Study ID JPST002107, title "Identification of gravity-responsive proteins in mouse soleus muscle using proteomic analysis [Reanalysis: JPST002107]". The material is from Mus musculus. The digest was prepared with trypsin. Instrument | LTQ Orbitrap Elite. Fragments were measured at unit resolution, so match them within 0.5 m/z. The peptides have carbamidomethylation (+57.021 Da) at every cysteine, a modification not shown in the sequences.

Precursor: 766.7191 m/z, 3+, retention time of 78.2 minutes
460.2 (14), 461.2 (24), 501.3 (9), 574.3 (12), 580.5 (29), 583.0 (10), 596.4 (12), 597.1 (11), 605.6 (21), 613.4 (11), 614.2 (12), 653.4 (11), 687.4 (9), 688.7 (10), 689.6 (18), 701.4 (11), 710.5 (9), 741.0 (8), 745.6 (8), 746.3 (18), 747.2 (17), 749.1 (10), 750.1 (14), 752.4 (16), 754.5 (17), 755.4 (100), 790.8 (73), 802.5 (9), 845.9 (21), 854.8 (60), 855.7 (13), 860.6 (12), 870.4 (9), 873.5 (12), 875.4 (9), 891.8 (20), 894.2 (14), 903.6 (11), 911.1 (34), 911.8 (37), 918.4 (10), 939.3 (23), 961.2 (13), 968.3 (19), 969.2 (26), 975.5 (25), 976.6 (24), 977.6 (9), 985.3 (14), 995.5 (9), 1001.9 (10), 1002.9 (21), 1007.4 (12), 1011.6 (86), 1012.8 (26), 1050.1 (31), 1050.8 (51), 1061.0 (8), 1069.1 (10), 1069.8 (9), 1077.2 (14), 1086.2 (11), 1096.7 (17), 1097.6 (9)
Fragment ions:
- y4, 574.3
- y5, 687.4
- y6, 802.5
- y7, 873.5
- y9++, 583.0
- y11++, 689.6
- y13++, 790.8
- y14++, 854.8
- y15++, 911.1
- y17++, 1050.1
- b13++, 749.1
- b6-H2O, 701.4
- b4-H2O or y11+++, 460.2
Rank 1: QAYDLQSDNVYKADLQWLK
Reliability: 99%
Modifications: none; Molecular formula: C104H156N26O33; Matched intensity: 24%; Backbone bonds with an ion: 10 of 18; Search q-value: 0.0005; Taxon: Mus musculus; Neutral mass: 2297.135 Da; Stretches of unproven order: Q1-A2, Y3-D4, S7-D8, N9-V10, Y11-K12, Q16-K19